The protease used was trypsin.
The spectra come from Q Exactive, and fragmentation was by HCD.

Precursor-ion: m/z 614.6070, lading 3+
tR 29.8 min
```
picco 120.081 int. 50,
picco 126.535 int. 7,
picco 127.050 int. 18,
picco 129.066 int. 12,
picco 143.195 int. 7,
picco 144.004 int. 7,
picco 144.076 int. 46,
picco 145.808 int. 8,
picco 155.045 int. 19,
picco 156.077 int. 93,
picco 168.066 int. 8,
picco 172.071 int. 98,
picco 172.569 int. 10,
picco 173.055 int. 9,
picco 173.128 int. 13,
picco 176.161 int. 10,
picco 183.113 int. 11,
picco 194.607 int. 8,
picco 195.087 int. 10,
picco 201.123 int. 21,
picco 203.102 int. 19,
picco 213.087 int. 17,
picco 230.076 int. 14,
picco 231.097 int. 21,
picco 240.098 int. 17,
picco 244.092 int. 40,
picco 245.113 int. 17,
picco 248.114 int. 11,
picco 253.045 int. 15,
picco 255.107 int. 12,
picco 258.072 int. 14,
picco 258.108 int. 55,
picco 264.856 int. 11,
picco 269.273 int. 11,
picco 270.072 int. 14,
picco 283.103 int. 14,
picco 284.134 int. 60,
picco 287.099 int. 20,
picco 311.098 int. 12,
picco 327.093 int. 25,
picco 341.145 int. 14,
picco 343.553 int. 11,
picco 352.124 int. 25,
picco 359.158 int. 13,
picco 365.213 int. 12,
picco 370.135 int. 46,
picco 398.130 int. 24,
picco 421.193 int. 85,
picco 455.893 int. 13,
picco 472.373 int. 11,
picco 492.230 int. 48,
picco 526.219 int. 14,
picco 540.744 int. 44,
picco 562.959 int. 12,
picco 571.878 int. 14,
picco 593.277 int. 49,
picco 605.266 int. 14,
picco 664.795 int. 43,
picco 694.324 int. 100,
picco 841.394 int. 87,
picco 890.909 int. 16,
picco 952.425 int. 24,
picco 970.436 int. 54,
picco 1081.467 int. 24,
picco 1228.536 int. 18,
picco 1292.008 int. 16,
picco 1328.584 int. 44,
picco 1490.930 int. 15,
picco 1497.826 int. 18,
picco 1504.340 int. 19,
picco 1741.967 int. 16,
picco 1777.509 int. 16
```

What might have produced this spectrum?
NGDGAVTEQEFTTAHGAH, probability 0.99

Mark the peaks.
immonium F 120.081, internal-GA 129.066, a2 144.076, b2-NH3 155.045, y1 156.077, b2 172.071, internal-GD 173.055, internal-VT-CO 173.128, internal-VT-H2O 183.113, internal-HG 195.087, internal-VT 201.123, internal-TT 203.102, internal-TE-H2O 213.087, internal-GDG 230.076, internal-TE 231.097, internal-EQ-H2O 240.098, internal-DGA 244.092, internal-EQ 258.108, b3-NH3 270.072, y3 284.134, b3 287.099, b4-NH3 327.093, internal-TEQ-H2O 341.145, internal-TEQ 359.158, b5-NH3 398.130, y4 421.193, y5 492.230, y10-H2O^2 540.744, y6 593.277, y11-H2O^2 605.266, y12^2 664.795, y7 694.324, y8 841.394, y9-H2O 952.425, y9 970.436, y10-NH3 1081.467, y12 1328.584

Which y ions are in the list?
y1, y3, y4, y5, y6, y7, y8, y9 and y12.

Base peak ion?
m/z 694.324, ion y7, the last 7 residues (TTAHGAH), charge 1+.

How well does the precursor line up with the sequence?
m/z calculated: 614.6065. Resulting error: +0.8 ppm.

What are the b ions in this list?
b2 and b3.